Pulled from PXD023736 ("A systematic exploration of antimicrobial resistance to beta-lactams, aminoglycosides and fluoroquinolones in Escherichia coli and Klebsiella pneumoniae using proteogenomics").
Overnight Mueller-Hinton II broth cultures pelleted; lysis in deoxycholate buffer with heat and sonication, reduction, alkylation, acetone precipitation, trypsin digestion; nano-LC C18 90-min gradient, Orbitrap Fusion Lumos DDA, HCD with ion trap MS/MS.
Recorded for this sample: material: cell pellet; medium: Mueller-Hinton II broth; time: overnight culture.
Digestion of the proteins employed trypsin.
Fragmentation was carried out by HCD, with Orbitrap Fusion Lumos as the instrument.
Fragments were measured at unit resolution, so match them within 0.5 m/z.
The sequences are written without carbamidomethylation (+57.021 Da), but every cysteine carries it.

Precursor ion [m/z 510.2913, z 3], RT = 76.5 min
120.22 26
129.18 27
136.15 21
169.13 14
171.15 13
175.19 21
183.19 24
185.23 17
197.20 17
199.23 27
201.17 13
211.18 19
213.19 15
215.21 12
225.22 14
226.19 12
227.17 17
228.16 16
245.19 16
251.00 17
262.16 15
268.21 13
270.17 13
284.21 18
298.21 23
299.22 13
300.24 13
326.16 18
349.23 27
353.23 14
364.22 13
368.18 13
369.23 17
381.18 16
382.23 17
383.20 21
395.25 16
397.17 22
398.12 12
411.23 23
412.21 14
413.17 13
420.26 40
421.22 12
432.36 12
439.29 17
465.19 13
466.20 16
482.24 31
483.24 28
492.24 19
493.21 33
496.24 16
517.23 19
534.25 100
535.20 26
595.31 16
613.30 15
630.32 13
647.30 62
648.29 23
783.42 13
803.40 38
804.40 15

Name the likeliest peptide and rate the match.
VGLETLLGVLNASSR [90%]

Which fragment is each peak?
y1 or y3++ = 175.19 | y2-NH3 = 245.19 | y2 = 262.16 | b3 = 270.17 | y3 = 349.23 | b4-H2O = 381.18 | y4 = 420.26 | y4 isotope = 421.22 | b5-H2O = 482.24 | y5-NH3 = 517.23 | y5 = 534.25 | y5 isotope = 535.20 | b6-H2O = 595.31 | b6 = 613.30 | y12++ or y6-NH3 = 630.32 | y6 = 647.30 | y6 isotope = 648.29 | b8 = 783.42 | y8 = 803.40 | y8 isotope = 804.40

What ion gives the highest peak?
Identity of m/z 534.25: y5 - the last 5 residues (NASSR), charge 1+.

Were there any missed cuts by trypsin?
No.

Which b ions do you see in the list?
b3, b6 and b8.